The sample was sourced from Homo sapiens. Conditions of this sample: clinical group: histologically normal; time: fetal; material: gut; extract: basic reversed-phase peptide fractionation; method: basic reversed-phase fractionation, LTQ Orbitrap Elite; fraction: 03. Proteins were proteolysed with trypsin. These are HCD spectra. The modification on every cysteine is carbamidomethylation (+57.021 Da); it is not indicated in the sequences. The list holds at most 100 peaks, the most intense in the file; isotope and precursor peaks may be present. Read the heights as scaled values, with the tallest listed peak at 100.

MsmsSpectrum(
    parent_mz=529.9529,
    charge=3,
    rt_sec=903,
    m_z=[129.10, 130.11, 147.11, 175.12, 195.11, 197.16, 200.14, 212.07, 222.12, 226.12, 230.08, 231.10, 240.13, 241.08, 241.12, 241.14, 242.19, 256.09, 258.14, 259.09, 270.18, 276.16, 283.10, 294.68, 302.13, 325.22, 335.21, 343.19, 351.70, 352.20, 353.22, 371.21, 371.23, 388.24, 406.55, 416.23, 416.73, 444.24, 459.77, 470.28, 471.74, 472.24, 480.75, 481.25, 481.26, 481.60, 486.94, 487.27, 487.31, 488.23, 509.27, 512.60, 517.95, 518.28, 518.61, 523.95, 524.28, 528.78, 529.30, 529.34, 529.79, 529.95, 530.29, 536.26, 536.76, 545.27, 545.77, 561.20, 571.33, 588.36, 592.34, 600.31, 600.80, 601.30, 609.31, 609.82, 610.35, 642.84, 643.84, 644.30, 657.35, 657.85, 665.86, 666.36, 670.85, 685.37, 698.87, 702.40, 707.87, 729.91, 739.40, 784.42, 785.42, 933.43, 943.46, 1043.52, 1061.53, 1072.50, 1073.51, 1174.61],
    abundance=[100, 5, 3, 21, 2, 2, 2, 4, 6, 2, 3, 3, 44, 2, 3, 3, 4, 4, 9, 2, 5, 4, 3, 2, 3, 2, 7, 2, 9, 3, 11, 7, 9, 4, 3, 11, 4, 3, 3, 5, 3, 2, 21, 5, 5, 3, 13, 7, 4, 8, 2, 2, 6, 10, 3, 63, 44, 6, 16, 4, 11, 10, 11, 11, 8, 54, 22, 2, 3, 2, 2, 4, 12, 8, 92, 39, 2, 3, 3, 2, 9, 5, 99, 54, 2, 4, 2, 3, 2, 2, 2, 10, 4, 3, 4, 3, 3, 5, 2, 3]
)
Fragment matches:
* 175.12 = y1
* 231.10 = int EE-CO
* 240.13 = b2-H2O
* 241.08 = int EE-H2O
* 241.12 = b2-NH3
* 241.14 = b2-H2O iso1
* 242.19 = int KL
* 258.14 = b2
* 259.09 = int EE
* 294.68 = y5++
* 343.19 = y6-NH3++
* 351.70 = y6++
* 352.20 = y6++ iso1
* 353.22 = b3-H2O
* 371.23 = b3
* 388.24 = y3
* 406.55 = y10+++
* 416.23 = y7++
* 416.73 = y7++ iso1
* 444.24 = y11+++
* 470.28 = y4-NH3
* 471.74 = y8-H2O++
* 472.24 = y8-H2O++ iso1
* 480.75 = y8++
* 481.25 = y8++ iso1
* 486.94 = y12+++
* 487.27 = y12+++ iso1
* 487.31 = y4
* 523.95 = parent-H2O+++
* 524.28 = parent-H2O+++ iso1
* 529.95 = parent+++
* 530.29 = parent+++ iso1
* 536.26 = y9-H2O++
* 536.76 = y9-H2O++ iso1
* 545.27 = y9++
* 545.77 = y9++ iso1
* 571.33 = y5-NH3
* 588.36 = y5
* 600.31 = y10-H2O++
* 600.80 = b10++
* 601.30 = b10++ iso1
* 609.31 = y10++
* 609.82 = y10++ iso1
* 610.35 = b5-H2O
* 657.35 = y11-NH3++
* 657.85 = y11-NH3++ iso1
* 665.86 = y11++
* 666.36 = y11++ iso1
* 685.37 = y6-NH3
* 702.40 = y6
* 729.91 = y12++
* 739.40 = b6-H2O
* 943.46 = y8-NH3
* 1072.50 = y9-NH3
* 1073.51 = y9-NH3 iso1
Call: EKLKEEENTVGRR
Probability: 0.99
PTMs: none; Formula: C65H114N22O24; Monoisotopic mass: 1586.8376 Da; Precursor error: -0.5 ppm; Source protein: Fructosamine-3-kinase (FN3K, Q9H479); Protein positions: 119-131; Observed mass: 1586.837 Da